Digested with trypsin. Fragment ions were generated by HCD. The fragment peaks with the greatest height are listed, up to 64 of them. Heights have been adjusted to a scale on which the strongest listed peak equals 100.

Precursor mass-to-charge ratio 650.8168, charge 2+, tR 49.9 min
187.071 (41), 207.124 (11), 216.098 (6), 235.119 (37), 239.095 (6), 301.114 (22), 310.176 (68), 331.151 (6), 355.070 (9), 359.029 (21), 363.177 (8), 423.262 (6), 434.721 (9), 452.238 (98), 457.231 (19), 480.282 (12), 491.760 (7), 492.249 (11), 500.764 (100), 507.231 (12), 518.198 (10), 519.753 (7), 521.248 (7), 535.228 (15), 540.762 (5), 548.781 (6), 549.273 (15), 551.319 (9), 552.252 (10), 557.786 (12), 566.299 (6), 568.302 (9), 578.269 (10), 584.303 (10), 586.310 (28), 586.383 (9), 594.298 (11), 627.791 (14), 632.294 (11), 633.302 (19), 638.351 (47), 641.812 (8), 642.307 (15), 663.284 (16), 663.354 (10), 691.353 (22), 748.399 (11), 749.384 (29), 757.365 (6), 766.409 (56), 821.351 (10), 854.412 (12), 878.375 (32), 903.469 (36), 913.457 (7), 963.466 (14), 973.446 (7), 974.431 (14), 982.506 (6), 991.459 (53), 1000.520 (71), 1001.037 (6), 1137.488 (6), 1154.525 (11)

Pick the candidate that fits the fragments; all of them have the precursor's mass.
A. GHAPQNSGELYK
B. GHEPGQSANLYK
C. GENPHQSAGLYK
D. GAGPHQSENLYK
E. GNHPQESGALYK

Best fit: C
Looking at matched b and y ions, we get 6 for A, 5 for B, 19 for C, 5 for D and 8 for E.

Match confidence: secure, 99%
Explained peaks:
187.071  b2
207.124  int(PH-CO)
216.098  int(QS)
235.119  int(PH)
301.114  b3
310.176  y2
363.177  int(PHQ)
423.262  y3
452.238  y8^2
480.282  y4
491.760  y9-H2O^2
492.249  y9-NH3^2
500.764  y9^2
507.231  a5
518.198  b5-NH3
521.248  int(PHQSA)
535.228  b5
548.781  y10-H2O^2
549.273  y10-NH3^2
551.319  y5
557.786  y10^2
578.269  int(PHQSAG)
638.351  y6
641.812  precursor-H2O^2
642.307  precursor-NH3^2
663.284  b6
748.399  y7-H2O
749.384  y7-NH3
766.409  y7
821.351  b8
878.375  b9
903.469  y8
963.466  a10
973.446  b10-H2O
974.431  b10-NH3
982.506  y9-H2O
991.459  b10
1000.520  y9
1137.488  b11-NH3
1154.525  b11